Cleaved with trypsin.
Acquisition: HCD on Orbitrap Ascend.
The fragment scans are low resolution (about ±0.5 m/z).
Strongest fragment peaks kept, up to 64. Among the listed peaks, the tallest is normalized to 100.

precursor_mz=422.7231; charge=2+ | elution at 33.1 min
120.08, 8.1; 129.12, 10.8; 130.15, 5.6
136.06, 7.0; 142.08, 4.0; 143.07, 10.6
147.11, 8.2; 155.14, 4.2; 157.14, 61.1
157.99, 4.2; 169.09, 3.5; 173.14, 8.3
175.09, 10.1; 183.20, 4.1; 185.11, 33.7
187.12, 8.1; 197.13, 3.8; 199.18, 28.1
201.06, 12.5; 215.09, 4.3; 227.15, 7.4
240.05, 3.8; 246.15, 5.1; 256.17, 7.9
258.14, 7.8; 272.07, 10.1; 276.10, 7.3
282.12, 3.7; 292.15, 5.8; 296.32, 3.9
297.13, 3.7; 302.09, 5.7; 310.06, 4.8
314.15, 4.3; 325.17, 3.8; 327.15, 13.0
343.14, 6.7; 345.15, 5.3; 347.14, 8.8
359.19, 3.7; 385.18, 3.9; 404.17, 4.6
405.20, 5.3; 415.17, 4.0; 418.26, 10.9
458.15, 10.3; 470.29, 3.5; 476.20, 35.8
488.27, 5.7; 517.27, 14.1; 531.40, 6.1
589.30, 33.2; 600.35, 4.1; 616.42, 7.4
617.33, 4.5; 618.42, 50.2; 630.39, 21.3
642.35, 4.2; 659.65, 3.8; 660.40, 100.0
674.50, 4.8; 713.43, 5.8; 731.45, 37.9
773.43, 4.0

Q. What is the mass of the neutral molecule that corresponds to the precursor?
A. Evaluating 2 × (m/z − 1.00728) gives 843.432 Da.

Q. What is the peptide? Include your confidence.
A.
1. ALAIMC[Carbamidomethyl]R[Label:13C(6)15N(4)] - very high

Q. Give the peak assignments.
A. y2 = 345.15, y3 = 476.20, y4 = 589.30, y5 = 660.40, y6 = 773.43, b3 = 256.17, y2-18 = 327.15, y3-18 = 458.15, a2 = 157.14, y1 or b2 = 185.11

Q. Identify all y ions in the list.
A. y2, y3, y4, y5 and y6.

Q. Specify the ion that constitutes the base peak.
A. The peak at m/z 660.40 is assigned to y5, which represents the last 5 residues (AIMCR), charge 1+.

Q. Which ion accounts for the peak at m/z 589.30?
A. Ion y4 is the peak at m/z 589.30: the last 4 residues (IMCR), charge 1+.

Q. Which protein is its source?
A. Poly(U)-binding-splicing factor PUF60 (PUF60, Q9UHX1), residues 124 to 130.